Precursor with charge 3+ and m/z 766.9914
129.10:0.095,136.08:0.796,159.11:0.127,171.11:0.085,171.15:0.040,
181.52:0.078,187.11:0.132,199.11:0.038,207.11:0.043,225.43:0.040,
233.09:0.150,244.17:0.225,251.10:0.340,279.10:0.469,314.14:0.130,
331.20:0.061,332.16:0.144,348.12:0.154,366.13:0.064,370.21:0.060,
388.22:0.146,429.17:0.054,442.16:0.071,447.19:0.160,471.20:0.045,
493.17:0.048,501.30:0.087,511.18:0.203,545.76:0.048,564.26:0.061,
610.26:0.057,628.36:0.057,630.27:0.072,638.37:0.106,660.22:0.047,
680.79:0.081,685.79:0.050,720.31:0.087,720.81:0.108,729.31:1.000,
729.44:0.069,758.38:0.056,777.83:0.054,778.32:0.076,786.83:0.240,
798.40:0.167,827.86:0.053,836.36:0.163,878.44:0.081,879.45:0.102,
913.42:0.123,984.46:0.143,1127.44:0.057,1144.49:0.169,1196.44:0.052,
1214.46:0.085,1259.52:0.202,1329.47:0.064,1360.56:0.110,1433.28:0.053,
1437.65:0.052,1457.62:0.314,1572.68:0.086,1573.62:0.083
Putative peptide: YDYSVVDPTDC[Carbamidomethyl]ADC[Carbamidomethyl]HLGSPK
Confidence: confident
Elemental formula: C97H143N25O36S2; Precursor mass error: -2.0 ppm; Share of listed intensity explained: 77%; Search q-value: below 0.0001; Organism: Toxoplasma gondii; Measured neutral mass: 2297.952 Da
Peaks accounted for:
| m/z | ion |
|---|---|
| 244.17 | y(2) |
| 331.20 | y(3) |
| 388.22 | y(4) |
| 501.30 | y(5) |
| 638.37 | y(6) |
| 798.40 | y(7) |
| 913.42 | y(8) |
| 984.46 | y(9) |
| 1144.49 | y(10) |
| 1259.52 | y(11) |
| 630.27 | y(11)^2 |
| 1360.56 | y(12) |
| 680.79 | y(12)^2 |
| 1457.62 | y(13) |
| 729.31 | y(13)^2 |
| 786.83 | y(14)^2 |
| 836.36 | y(15)^2 |
| 279.10 | b(2) |
| 442.16 | b(3) |
| 129.10 | y(1)-H2O |
| 370.21 | y(4)-H2O |
| 720.31 | y(13)-H2O^2 |
| 720.81 | y(13)-NH3^2 |
| 777.83 | y(14)-H2O^2 |
| 511.18 | b(4)-H2O |
| 251.10 | a(2) |
| 159.11 | int SV-CO |
| 171.11 | int LG |
| 187.11 | int SV |
| 199.11 | int PT |
| 314.14 | int DPT |
| 348.12 | int DYS-H2O |
| 366.13 | int DYS |
| 429.17 | int DPTD |
| 136.08 | immonium Y |
| 778.32 | y(14)-H2O^2 M+1 |

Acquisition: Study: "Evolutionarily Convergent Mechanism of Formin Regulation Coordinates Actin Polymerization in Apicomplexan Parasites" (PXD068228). The biological material was derived from Toxoplasma gondii ME49. Sample conditions: strain: ME49; extract: in-gel tryptic digest. Protease used: trypsin. Instrument of acquisition: Orbitrap Eclipse.